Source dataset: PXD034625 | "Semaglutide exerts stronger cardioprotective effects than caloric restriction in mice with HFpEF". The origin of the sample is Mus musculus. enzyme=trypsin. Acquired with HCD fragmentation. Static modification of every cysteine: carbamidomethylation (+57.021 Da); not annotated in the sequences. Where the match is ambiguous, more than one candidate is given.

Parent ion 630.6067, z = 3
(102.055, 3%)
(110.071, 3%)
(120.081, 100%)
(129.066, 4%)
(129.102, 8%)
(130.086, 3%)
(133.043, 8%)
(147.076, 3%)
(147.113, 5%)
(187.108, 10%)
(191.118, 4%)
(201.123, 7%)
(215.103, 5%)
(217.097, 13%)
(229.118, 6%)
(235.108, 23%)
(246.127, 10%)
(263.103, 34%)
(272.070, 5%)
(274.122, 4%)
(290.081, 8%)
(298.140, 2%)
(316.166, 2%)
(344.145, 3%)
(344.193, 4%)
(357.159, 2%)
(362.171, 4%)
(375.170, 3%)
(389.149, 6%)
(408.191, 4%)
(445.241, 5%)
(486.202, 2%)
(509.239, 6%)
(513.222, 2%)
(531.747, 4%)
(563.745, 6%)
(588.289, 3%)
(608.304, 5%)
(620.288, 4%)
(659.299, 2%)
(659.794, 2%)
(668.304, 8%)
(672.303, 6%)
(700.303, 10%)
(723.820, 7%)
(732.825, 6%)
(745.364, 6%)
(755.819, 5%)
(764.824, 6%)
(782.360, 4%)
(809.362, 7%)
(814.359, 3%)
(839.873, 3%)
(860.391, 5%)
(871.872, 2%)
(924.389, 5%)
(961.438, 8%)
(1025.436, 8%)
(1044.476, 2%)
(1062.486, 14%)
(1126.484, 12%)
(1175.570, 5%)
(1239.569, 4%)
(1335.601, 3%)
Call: FDVECLTTDHYTGGM[Oxidation]K
Match confidence: 99%
Calculated monoisotopic mass: 1888.7972 Da
Precursor error: +0.6 ppm
Share of listed intensity explained: 91%
Protein: Ceruloplasmin (Cp, Q61147)
Residues: 690-705
Observed mass: 1888.798 Da
Termini: one end was not made by the enzyme
Labelled peaks: y1 147.113; y4 408.191; y5 509.239; y6 672.303; y7 809.362; y8 924.389; y9 1025.436; y9(2+) 513.222; y10 1126.484; y10(2+) 563.745; y11 1239.569; y11(2+) 620.288; y12(2+) 700.303; y13(2+) 764.824; y14(2+) 814.359; y15(2+) 871.872; b2 263.103; b3 362.171; y1-18 129.102; y1-17 130.086; y4-64 344.193; y5-64 445.241; y6-64 608.304; y7-64 745.364; y8-64 860.391; y9-64 961.438; y10-64 1062.486; y10-64(2+) 531.747; y11-64 1175.570; y11-64(2+) 588.289; y12-64 1335.601; y12-64(2+) 668.304; y13-64(2+) 732.825; y13-18(2+) 755.819; y14-64(2+) 782.360; y15-64(2+) 839.873; a2 235.108; int. DV-28 187.108; int. VE-28 201.123; int. DV 215.103; int. VE 229.118; int. CL-28 246.127; int. EC-18 272.070; int. CL 274.122; int. EC 290.081; int. DVE 344.145; int. CLT-18 357.159; int. CLT 375.170; int. VEC 389.149; immonium E 102.055; immonium H 110.071; immonium F 120.081; immonium C(cam) 133.043